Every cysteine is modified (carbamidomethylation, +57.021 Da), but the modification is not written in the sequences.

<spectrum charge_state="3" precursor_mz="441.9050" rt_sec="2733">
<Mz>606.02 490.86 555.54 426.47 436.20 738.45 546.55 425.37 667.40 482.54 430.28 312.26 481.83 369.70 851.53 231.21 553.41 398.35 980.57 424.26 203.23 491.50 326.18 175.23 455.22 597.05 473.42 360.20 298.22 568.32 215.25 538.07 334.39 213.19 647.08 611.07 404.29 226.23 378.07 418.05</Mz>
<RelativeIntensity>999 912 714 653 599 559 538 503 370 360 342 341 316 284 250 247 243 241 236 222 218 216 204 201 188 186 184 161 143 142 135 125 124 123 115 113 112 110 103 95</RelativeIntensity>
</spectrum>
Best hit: (ac)-ATEELANKLHR (99%)
PTMs: acetylation on the N-terminus | Formula: C56H94N18O19 | Matched intensity: 68% | From protein: EF-hand domain-containing protein D2 isoform X1 (EFHD2, A0A6J0SPJ4) | Protein positions: 2-12 | Protein's organism: Pogona vitticeps | Measured neutral mass: 1322.693 Da
Marked peaks: 175.23: y1 | 213.19: y3++ | 215.25: b2 | 312.26: y2 | 326.18: b3-H2O | 334.39: y5++ | 369.70: y6++ | 404.29: y10+++ | 425.37: y3 | 426.47: y7++ | 436.20: precursor-H2O+++ | 455.22: b4-H2O | 490.86: y8++ | 553.41: y4 | 555.54: y9++ | 568.32: b5-H2O | 597.05: y10-H2O++ | 606.02: y10++ | 667.40: y5 | 738.45: y6 | 851.53: y7 | 980.57: y8

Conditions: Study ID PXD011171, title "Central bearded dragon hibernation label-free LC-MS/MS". The sample was sourced from Pogona vitticeps. Proteins were subjected to digestion with trypsin. Spectra were acquired on Orbitrap Fusion Lumos. Expect fragment mass errors of up to 0.5 m/z.